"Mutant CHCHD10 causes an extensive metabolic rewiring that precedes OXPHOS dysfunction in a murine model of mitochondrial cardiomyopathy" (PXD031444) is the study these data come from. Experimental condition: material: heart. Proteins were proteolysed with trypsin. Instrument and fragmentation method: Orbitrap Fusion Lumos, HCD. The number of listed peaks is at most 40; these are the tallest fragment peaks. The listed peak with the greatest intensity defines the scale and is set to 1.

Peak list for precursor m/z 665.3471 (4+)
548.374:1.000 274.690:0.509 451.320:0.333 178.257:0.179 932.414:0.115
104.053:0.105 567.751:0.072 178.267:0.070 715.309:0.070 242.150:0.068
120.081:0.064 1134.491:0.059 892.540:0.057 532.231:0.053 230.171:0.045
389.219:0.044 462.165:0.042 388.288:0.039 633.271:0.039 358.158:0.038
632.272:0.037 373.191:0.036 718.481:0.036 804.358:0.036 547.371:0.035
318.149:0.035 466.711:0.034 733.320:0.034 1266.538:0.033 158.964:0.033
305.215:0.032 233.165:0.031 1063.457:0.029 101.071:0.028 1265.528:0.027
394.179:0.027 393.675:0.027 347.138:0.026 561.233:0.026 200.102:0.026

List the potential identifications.
VAM[Oxidation]QDATAQMAMLQFISSGLPK[TMTpro]
ID confidence: 0.99

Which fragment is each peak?
101.071 immonium Q | 104.053 immonium M | 120.081 immonium F | 200.102 internal AQ | 242.150 internal LQ | 274.690 y2(2+) | 305.215 cleaved tag | 318.149 b3 | 347.138 internal AM[Oxidation]Q | 373.191 internal MLQ | 389.219 internal LQF | 451.320 y1 | 462.165 internal AM[Oxidation]QD | 548.374 y2 | 561.233 b5 | 632.272 b6 | 715.309 b7-18 | 718.481 y4 | 733.320 b7 | 804.358 b8 | 892.540 y6 | 932.414 b9 | 1063.457 b10 | 1134.491 b11 | 1265.528 b12 | 1266.538 b12+i

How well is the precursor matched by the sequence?
We calculate m/z 665.3461, so the error is +1.6 ppm.

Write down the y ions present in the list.
y1, y2, y4 and y6.

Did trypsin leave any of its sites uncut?
It has none.

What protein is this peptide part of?
Aconitate hydratase, mitochondrial (Aco2, Q99KI0), residues 96 to 117.